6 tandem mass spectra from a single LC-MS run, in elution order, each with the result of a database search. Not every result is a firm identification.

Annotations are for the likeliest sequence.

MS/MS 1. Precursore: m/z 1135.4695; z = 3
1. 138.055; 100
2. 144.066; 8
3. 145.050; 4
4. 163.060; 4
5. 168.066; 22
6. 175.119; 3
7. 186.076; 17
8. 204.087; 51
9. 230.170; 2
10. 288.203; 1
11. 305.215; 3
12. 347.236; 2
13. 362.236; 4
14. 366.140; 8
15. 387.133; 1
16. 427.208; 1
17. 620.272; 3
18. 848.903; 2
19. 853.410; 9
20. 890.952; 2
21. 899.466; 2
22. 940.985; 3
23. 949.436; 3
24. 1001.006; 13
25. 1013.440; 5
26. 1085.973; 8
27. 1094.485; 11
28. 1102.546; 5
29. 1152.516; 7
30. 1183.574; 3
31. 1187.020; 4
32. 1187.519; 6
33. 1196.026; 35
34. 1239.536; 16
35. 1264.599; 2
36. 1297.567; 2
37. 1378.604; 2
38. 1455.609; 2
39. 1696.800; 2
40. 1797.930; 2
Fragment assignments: y1 (175.12) | y2 (288.20) | y7 (853.41) | y7++ (427.21) | y8 (1013.44) | y10 (1239.54) | y10++ (620.27) | y12 (1455.61) | b1 (362.24) | b6 (949.44) | oxonium HexNAc fragment (138.06) | oxonium HexNAc fragment (144.07) | oxonium HexNAc-2H2O (168.07) | oxonium HexNAc-H2O (186.08) | oxonium HexNAc (204.09) | oxonium HexHexNAc (366.14) | Y0++ (1094.49) | Y1++ (1196.03) | Y2++ (1297.57) | Y3++ (1378.60) | internal PEC[+57.0215] (387.13) | cleaved tag (305.22)
Shortlist:
* [+304.2071]-GPN[+1216.4229]C[+57.0215]SEPEC[+57.0215]PGNC[+57.0215]HLR, probability 90%
Modifications: a TMTpro tag on the N-terminus, an N-glycan of composition HexNAc2Hex5 on N3, carbamidomethylation on C4, carbamidomethylation on C9 and carbamidomethylation on C13; Calculated monoisotopic mass: 3403.3809 Da; Explained intensity: 81%; Protein match: Tenascin (TNC, P24821); Organism: Homo sapiens; Residues whose order the peaks leave open: P2-C4, S5-E6, P7-E8, P10-H14

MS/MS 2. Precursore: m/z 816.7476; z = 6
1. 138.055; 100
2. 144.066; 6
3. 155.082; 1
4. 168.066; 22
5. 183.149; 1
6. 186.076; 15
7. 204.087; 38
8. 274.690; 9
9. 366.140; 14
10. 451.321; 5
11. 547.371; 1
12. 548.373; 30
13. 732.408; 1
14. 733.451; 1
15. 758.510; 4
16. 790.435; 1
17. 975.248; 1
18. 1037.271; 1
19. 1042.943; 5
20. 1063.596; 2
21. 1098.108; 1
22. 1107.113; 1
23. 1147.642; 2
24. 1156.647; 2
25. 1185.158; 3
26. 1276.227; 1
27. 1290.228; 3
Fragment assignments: y1 (451.32) | y2 (548.37) | y2++ (274.69) | y4 (758.51) | b7++ (733.45) | oxonium HexNAc fragment (138.06) | oxonium HexNAc fragment (144.07) | oxonium HexNAc-2H2O (168.07) | oxonium HexNAc-H2O (186.08) | oxonium HexNAc (204.09) | oxonium HexHexNAc (366.14) | Y0+++ (975.25) | Y1+++ (1042.94) | internal GP (155.08)
Shortlist:
* [+304.2071]-K[+304.2071]LHINHNNLTESVGPLPK[+304.2071] carrying about 1972 Da of N-glycan of unsettled composition, probability 90%

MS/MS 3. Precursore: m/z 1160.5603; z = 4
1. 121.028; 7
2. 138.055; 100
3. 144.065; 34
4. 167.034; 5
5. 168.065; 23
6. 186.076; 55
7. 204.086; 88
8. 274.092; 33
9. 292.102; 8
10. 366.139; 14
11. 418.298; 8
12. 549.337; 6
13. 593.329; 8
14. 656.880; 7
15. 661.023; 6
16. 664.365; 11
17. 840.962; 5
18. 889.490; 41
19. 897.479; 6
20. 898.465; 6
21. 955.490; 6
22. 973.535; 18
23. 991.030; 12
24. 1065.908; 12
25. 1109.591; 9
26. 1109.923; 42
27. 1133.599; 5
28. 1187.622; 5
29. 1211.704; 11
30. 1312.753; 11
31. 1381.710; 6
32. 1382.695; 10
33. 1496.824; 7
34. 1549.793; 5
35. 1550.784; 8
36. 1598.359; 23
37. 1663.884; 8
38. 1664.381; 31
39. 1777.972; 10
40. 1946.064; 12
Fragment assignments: no ion series assigned
Shortlist: unassigned

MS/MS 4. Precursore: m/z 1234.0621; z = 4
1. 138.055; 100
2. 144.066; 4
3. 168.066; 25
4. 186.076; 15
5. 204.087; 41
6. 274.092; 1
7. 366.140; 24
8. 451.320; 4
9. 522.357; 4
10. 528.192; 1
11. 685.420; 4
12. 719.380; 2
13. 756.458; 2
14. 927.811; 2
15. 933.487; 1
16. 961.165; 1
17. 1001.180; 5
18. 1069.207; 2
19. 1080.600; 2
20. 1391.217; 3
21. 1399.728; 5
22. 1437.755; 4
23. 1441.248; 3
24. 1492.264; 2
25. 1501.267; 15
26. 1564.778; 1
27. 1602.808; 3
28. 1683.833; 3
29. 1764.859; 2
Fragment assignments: y1 (451.32) | y2 (522.36) | y3 (685.42) | y4 (756.46) | b6 (1080.60) | b9 (1437.76) | b9++ (719.38) | oxonium HexNAc fragment (138.06) | oxonium HexNAc fragment (144.07) | oxonium HexNAc-2H2O (168.07) | oxonium HexNAc-H2O (186.08) | oxonium HexNAc (204.09) | oxonium HexHexNAc (366.14) | oxonium Hex2HexNAc (528.19) | Y0+++ (933.49) | Y1+++ (1001.18) | Y0++ (1399.73) | Y1++ (1501.27) | Y2++ (1602.81) | Y3++ (1683.83) | Y4++ (1764.86)
Shortlist:
* [+304.2071]-YELRVDLEDFENNTAYAK[+304.2071] with an N-glycan of about 2134 Da, composition not settled, taking the precursor as the M+1 isotope peak, probability 90%

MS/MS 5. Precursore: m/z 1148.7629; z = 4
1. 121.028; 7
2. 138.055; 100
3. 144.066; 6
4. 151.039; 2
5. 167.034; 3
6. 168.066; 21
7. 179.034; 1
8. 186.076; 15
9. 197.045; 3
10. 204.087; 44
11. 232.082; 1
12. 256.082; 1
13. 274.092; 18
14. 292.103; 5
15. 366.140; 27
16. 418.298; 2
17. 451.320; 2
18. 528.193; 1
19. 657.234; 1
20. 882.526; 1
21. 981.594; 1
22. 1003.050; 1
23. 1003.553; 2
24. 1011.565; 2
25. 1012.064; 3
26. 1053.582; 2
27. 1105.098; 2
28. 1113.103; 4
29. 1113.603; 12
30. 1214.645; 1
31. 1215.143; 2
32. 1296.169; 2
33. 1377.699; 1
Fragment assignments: y1 (451.32) | b1 (418.30) | b5 (882.53) | b6 (981.59) | oxonium HexNAc fragment (138.06) | oxonium HexNAc fragment (144.07) | oxonium HexNAc-2H2O (168.07) | oxonium HexNAc-H2O (186.08) | oxonium HexNAc (204.09) | oxonium NeuAc-H2O (274.09) | oxonium NeuAc (292.10) | oxonium HexHexNAc (366.14) | oxonium Hex2HexNAc (528.19) | oxonium HexHexNAcNeuAc (657.23) | Y0++ (1011.57) | Y1++ (1113.10) | Y2++ (1214.65) | Y0++ isotope (1012.06) | Y2++ isotope (1215.14)
Shortlist:
* [+304.2071]-ITYSIVQTN[+2569.9046]C[+57.0215]SK[+304.2071], probability 90%
Modifications: a TMTpro tag on the N-terminus, an N-glycan of composition HexNAc5Hex6NeuAc2 on N9, carbamidomethylation on C10 and a TMTpro tag on K12; Calculated monoisotopic mass: 4591.0159 Da; Explained intensity: 87%; Protein match: Kininogen-1 (KNG1, P01042); Organism: Homo sapiens; Residues whose order the peaks leave open: T2-I5, Q7-S11

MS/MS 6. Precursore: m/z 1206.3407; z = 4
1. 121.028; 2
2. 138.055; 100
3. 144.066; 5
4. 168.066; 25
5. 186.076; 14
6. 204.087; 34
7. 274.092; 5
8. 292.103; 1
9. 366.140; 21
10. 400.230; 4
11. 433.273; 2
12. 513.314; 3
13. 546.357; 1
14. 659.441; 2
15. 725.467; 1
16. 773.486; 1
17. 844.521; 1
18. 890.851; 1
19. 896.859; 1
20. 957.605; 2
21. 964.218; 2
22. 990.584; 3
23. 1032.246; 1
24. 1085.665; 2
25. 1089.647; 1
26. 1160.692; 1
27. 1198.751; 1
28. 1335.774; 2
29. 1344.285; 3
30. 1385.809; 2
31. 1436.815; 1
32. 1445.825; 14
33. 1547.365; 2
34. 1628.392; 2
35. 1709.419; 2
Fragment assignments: y4 (400.23) | y5 (513.31) | y7 (725.47) | y10 (990.58) | y11 (1089.65) | y12 (1160.69) | b1 (433.27) | b2 (546.36) | b3 (659.44) | b4 (773.49) | b5 (844.52) | b6 (957.61) | b7 (1085.67) | b8 (1198.75) | oxonium HexNAc fragment (138.06) | oxonium HexNAc fragment (144.07) | oxonium HexNAc-2H2O (168.07) | oxonium HexNAc-H2O (186.08) | oxonium HexNAc (204.09) | oxonium HexHexNAc (366.14) | Y1+++ (964.22) | Y0++ (1344.29) | Y1++ (1445.83) | Y2++ (1547.37) | Y3++ (1628.39) | Y4++ (1709.42)
Shortlist:
* [+304.2071]-QLINALQINNTAVGHALVLPAGR plus an N-glycan near 2134 Da; its composition is open, taking the precursor as the M+1 isotope peak, probability 90%

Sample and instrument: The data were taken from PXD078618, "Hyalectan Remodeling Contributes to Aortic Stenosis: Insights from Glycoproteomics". Organism(s): Homo sapiens. Sample details: material: aortic valve leaflet; extract: guanidine HCl extract, glycopeptide enriched (HILIC-Z); multiplexed groups: control valve, noncalcified and calcified regions of diseased valve, pooled reference. Enzymatic digestion was performed using trypsin. Precursors were fragmented using HCD; instrument: Orbitrap Ascend.